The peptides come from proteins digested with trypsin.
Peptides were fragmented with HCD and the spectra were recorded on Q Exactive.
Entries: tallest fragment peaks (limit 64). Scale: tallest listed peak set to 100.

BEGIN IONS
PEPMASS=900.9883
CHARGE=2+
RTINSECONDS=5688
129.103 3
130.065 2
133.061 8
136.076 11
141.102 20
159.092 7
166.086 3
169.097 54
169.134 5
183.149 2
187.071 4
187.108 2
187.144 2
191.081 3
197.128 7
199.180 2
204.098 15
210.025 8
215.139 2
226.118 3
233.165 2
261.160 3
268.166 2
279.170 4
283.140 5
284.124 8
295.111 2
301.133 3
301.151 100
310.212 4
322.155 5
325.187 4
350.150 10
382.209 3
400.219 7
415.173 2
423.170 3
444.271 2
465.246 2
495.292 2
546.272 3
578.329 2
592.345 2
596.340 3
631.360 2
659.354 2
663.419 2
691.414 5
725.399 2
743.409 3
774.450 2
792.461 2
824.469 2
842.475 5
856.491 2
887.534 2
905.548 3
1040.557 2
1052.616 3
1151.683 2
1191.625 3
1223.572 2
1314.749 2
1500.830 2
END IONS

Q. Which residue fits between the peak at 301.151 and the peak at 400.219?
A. gap=99.068; residue=valine (V); residue mass=99.068

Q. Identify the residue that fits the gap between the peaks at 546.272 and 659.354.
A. The gap equals 113.082 and corresponds to leucine or isoleucine (L/I), which has a residue mass of 113.084.

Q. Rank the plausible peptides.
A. YWPVIGPQVTLFVPAN
Conf.: confident

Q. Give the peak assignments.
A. {"y1+": 133.061, "immonium Y": 136.076, "int PA-CO": 141.102, "immonium W": 159.092, "int PA": 169.097, "int PV-CO": 169.134, "y2-NH3+": 187.071, "int TL-CO": 187.144, "int PV": 197.128, "y2+": 204.098, "int TL": 215.139, "int PQ": 226.118, "int LF-CO": 233.165, "int LF": 261.160, "int IGP": 268.166, "y3-H2O+": 283.140, "y3-NH3+": 284.124, "y3+": 301.151, "int PVI": 310.212, "a2+": 322.155, "int PQV": 325.187, "b2+": 350.150, "y4-H2O+": 382.209, "y4+": 400.219, "b4+": 546.272, "int PVIGPQ": 592.345, "a5+": 631.360, "b5+": 659.354, "y7-H2O+": 743.409, "y8-H2O+": 842.475, "b9+": 1040.557, "b13+": 1500.830}

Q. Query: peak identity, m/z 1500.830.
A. Ion b13+ is the peak at m/z 1500.830: the first 13 residues (YWPVIGPQVTLFV), charge 1+.

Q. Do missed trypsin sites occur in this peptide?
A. None.

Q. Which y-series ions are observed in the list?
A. y1, y2, y3 and y4.

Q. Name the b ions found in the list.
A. b2, b4, b5, b9 and b13.